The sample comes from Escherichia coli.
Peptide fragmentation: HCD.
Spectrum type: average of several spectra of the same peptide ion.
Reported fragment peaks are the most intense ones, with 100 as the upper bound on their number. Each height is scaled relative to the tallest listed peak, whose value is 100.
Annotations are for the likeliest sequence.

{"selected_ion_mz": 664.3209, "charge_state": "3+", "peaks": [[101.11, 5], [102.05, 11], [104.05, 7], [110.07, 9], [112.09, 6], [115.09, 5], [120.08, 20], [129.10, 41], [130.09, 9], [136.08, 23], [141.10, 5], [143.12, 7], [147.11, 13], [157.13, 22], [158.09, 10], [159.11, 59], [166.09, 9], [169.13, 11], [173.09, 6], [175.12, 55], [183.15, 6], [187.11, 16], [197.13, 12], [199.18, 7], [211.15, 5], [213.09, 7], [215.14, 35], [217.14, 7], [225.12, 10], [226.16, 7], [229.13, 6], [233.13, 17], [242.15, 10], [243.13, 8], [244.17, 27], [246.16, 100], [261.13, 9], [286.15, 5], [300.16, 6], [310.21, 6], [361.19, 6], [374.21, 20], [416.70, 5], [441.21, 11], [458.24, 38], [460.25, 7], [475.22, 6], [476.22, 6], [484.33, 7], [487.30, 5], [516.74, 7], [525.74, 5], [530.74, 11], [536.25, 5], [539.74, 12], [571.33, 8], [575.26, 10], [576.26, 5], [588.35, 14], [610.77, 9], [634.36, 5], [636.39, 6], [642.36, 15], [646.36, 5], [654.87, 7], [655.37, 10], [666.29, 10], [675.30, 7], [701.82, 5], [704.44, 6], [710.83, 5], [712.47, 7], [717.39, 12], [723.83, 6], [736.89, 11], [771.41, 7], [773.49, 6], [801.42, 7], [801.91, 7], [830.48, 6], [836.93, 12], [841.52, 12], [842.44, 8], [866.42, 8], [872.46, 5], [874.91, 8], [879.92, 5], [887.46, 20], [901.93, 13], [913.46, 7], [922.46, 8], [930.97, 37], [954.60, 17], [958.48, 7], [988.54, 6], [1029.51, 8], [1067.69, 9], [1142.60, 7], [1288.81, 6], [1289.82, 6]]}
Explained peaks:
- 102.05: a1
- 112.09: Imm-R-NH3
- 158.09: y1-NH3
- 175.12: y1
- 215.14: a2
- 225.12: b2-H2O
- 229.13: y2-NH3
- 243.13: b2
- 246.16: y2
- 300.16: b3
- 361.19: y3
- 441.21: y4-NH3
- 458.24: y4
- 571.33: y5
- 642.36: y6
- 771.41: y7
- 842.44: y8
- 874.91: y17(2+)
- 913.46: y9
- 922.46: y18-H2O(2+)
Best candidate: ELGLDQAIAEAAEAIPDAR plus a potassium ion in place of a proton (+37.956 Da), site not determined (99%)
Source protein: Protein phosphatase CheZ (cheZ, P0A9H9); Species: Escherichia coli